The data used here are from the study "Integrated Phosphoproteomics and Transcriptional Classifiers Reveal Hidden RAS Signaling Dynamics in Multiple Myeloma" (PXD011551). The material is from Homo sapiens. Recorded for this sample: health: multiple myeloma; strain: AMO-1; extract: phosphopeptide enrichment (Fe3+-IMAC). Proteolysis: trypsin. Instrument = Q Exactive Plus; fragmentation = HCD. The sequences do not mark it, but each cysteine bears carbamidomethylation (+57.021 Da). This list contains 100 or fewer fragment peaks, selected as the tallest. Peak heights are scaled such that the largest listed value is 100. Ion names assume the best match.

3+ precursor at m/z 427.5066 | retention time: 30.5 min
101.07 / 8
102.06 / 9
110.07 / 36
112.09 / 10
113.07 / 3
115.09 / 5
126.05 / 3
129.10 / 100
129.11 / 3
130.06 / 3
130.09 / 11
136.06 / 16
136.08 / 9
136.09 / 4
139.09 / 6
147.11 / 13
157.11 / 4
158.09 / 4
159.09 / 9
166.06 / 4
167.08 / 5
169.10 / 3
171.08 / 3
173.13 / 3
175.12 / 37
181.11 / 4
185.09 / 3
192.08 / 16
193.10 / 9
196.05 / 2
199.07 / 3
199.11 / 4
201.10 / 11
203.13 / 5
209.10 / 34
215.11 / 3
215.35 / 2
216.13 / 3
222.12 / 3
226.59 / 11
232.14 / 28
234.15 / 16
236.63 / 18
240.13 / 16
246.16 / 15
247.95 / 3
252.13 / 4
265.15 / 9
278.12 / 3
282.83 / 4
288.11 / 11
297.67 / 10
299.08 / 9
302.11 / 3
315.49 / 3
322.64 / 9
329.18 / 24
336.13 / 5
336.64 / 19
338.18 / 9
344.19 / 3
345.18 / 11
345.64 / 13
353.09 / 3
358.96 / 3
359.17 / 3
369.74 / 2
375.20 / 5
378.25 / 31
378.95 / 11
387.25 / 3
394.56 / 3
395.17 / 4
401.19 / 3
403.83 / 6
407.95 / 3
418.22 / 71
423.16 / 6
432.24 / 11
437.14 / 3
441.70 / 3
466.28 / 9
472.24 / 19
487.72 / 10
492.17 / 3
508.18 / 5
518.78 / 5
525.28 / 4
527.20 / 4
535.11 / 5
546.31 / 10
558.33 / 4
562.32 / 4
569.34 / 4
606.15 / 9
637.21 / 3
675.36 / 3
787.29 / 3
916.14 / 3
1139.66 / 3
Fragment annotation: 102.06 imm E; 110.07 imm H; 112.09 imm R-NH3; 157.11 y1-H2O; 158.09 y1-NH3; 159.09 imm W; 175.12 y1; 181.11 a2; 201.10 y3-NH3++; 209.10 b2; 215.11 y2-NH3; 232.14 y2; 265.15 y4-NH3++; 278.12 b3-H3PO4; 329.18 y5-H2O++; 338.18 y5++; 403.83 y9+++; 418.22 y3; 487.72 y8-H3PO4++; 508.18 b5-H3PO4; 535.11 int HS[+79.9663]DD; 546.31 y4; 606.15 b5; 637.21 b6-H3PO4; 675.36 y5
Possible sequences:
1. AHS[+79.9663]DDEKWGR | 0.99
Mods: phosphorylation on S3
Calculated mass: 1279.4983 Da
Explained intensity: 37%
From protein: RNA polymerase-associated protein LEO1 (LEO1, Q8WVC0)
Location: 138-147
Organism: Homo sapiens
Residues whose order the peaks leave open: S3-D5